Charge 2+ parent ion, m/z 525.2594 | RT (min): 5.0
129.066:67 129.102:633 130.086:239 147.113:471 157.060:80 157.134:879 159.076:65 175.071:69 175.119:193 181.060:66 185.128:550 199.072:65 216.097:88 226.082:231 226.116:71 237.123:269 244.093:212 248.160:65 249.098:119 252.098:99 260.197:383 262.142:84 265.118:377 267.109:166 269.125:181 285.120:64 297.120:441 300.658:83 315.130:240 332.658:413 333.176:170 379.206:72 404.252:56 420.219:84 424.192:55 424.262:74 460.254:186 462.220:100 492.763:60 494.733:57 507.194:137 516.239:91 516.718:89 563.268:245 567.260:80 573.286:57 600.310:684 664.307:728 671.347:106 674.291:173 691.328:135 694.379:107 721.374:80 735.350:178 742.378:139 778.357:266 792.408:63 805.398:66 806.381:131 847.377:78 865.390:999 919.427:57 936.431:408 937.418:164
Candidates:
1) LASSQTEADK (confidence 99%)
Molecular formula: C42H72N12O19
Error: +0.6 ppm
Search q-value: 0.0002
Residues whose order the peaks leave open: none
What each peak is: 147.113 (y1) | 262.142 (y2) | 333.176 (y3) | 462.220 (y4) | 563.268 (y5) | 691.328 (y6) | 778.357 (y7) | 865.390 (y8) | 936.431 (y9) | 185.128 (b2) | 129.102 (y1-H2O) | 130.086 (y1-NH3) | 674.291 (y6-NH3) | 847.377 (y8-H2O) | 424.192 (y8-H2O²⁺) | 157.134 (a2)

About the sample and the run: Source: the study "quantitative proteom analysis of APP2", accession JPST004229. The sample was prepared from Arabidopsis thaliana. The digestion used trypsin. Instrument used: Orbitrap Exploris 480. Fragmentation used: HCD.